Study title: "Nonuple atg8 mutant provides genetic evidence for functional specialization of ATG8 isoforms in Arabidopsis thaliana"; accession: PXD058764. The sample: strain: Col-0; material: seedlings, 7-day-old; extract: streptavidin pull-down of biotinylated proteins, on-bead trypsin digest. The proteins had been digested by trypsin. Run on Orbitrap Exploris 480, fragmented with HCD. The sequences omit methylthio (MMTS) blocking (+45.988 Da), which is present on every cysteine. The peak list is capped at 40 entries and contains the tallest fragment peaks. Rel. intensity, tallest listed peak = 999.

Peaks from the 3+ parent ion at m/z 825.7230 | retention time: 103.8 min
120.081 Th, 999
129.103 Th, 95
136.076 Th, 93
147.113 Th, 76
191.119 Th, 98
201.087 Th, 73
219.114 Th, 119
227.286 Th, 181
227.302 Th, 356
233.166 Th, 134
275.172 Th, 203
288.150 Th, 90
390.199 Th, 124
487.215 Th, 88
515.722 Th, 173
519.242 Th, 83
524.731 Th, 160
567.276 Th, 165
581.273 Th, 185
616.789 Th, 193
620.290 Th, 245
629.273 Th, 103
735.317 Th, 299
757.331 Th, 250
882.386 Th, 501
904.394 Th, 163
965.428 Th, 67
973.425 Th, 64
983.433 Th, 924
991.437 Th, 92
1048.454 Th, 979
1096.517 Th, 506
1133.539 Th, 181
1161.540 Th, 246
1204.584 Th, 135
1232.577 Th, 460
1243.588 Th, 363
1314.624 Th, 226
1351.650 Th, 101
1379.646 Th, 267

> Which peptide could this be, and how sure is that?
MRPEDGAFSGIAFITFDTEDGAK
Probability: 0.99

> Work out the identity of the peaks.
120.081,imm F
129.103,y1-H2O+
147.113,y1+
191.119,internal-AF-CO
219.114,internal-AF
275.172,y3+
288.150,b2+
390.199,y4+
487.215,b9-H2O++
515.722,b10-H2O++
519.242,y5+
524.731,b10++
581.273,b11++
616.789,b12++
620.290,y6+
629.273,b5+
735.317,y7+
757.331,b7+
882.386,y8+
904.394,b8+
965.428,y9-H2O+
973.425,b9-H2O+
983.433,y9+
991.437,b9+
1048.454,b10+
1096.517,y10+
1133.539,a11+
1161.540,b11+
1204.584,a12+
1232.577,b12+
1243.588,y11+
1314.624,y12+
1351.650,a13+
1379.646,b13+